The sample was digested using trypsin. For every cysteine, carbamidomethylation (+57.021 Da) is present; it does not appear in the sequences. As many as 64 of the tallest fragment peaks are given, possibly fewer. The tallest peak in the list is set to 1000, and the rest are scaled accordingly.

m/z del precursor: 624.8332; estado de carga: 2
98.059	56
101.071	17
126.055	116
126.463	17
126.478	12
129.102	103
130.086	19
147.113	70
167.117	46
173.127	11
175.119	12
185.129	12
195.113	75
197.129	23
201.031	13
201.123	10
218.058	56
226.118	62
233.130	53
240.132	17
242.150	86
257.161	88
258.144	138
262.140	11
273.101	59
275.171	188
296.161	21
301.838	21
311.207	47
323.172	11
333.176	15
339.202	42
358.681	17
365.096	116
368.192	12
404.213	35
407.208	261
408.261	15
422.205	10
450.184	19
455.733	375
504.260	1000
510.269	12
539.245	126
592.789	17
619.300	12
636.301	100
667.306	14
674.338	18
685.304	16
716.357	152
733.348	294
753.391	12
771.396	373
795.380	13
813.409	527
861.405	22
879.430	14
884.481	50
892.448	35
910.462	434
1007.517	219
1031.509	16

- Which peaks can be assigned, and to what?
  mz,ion
147.11,y1
275.17,y2
619.30,y5
716.36,y6
358.68,y6++
813.41,y7
407.21,y7++
910.46,y8
455.73,y8++
1007.52,y9
504.26,y9++
242.15,b3
339.20,b4
129.10,y1-H2O
130.09,y1-NH3
257.16,y2-H2O
258.14,y2-NH3
892.45,y8-H2O
101.07,a2
311.21,a4
167.12,internal PP-CO
195.11,internal PP
226.12,internal PQ
323.17,internal PPQ
539.25,internal PPQTD
636.30,internal PPPQTD
667.31,internal PPQTDQ

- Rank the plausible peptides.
  AGLPPPPQTDQK - 0.99
Likely interfering peptide: GCM[+15.9949]LPGNVAADK [z=2] - b2 218.06, y2 262.14, y3 333.18, b3 365.10, y4 404.21, y8 771.40, y9 884.48